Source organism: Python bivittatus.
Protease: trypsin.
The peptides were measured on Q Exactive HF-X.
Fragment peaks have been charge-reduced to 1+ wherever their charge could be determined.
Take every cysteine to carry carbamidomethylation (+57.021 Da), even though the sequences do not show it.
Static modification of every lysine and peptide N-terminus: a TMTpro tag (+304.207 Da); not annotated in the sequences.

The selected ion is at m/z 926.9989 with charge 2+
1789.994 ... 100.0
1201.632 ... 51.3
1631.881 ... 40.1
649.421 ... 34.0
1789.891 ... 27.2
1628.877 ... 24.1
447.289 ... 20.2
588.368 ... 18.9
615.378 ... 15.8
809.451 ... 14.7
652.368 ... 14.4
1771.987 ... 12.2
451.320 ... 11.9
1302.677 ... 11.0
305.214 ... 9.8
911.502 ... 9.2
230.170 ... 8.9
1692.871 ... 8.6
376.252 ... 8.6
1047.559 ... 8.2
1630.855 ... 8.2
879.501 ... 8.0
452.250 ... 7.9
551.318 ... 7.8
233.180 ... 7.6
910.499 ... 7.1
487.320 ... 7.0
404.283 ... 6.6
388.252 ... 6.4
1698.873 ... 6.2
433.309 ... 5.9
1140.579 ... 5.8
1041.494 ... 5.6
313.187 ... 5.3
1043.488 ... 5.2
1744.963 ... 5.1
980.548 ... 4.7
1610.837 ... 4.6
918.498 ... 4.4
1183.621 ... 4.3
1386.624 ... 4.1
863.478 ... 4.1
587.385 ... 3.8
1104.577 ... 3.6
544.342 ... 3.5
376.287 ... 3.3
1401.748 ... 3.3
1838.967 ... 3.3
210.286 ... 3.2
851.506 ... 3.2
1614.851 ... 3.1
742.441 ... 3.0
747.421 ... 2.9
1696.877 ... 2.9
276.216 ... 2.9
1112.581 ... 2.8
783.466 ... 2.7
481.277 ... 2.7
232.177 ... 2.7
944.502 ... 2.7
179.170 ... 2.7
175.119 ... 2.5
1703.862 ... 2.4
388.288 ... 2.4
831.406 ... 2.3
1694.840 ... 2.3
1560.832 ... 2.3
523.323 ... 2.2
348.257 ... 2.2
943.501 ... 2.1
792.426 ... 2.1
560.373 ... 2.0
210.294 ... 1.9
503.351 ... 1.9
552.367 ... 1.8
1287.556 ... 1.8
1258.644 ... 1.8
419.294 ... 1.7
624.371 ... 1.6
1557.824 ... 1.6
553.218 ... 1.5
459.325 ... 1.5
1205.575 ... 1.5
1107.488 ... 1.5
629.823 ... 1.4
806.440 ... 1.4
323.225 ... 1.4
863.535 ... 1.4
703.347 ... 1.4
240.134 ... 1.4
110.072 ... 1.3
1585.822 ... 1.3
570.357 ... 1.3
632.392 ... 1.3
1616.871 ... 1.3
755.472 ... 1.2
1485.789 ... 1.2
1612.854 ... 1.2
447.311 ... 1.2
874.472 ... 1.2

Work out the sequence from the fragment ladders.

A precursor at m/z 926.9989 with charge 2+ means a neutral mass of 1851.983 Da.

The y series goes from the C-terminus, and its starting value is water plus a proton (19.018):
y1 451.320: +432.302 = K(+304.21)
y2 552.367: +101.047 = T
y3 649.421: +97.054 = P
y4 809.451: +160.030 = C(+57.02)
y5 910.499: +101.048 = T
y6 1047.559: +137.060 = H
y7 1104.577: +57.018 = G
y8 1201.632: +97.055 = P
y9 1302.677: +101.045 = T
y10 1401.748: +99.071 = V
Intact peptide (MH+) less the final y ion: 451.24 = M(+15.99) with the terminal +304.21

Reading the b ions from the N-terminus, with a proton (1.007) as the start:
b1 452.250: +451.243 = M(+15.99) with the terminal +304.21
b2 551.318: +99.068 = V
b3 652.368: +101.050 = T
b5 806.440: +154.072 = a gap that fits G + P (order open)
b6 943.501: +137.061 = H

The peptide assignment is M[+15.9949]VTPGHTCPTK, for which the calculated mass is 1851.983 Da.

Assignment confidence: 99%
Fragment annotation:
* 451.320 = y1
* 552.367 = y2
* 649.421 = y3
* 809.451 = y4
* 910.499 = y5
* 1047.559 = y6
* 1104.577 = y7
* 1201.632 = y8
* 1302.677 = y9
* 1401.748 = y10
* 452.250 = b1
* 551.318 = b2
* 652.368 = b3
* 806.440 = b5
* 943.501 = b6
* 433.309 = y1-H2O
* 632.392 = y3-NH3
* 792.426 = y4-NH3
* 1183.621 = y8-H2O
* 487.320 = b2-CH4SO
* 588.368 = b3-CH4SO
* 742.441 = b5-CH4SO
* 879.501 = b6-CH4SO
* 980.548 = b7-CH4SO
* 1140.579 = b8-CH4SO
* 523.323 = a2
* 624.371 = a3
* 553.218 = int PGHTC
* 110.072 = imm. H
* 305.214 = intact tag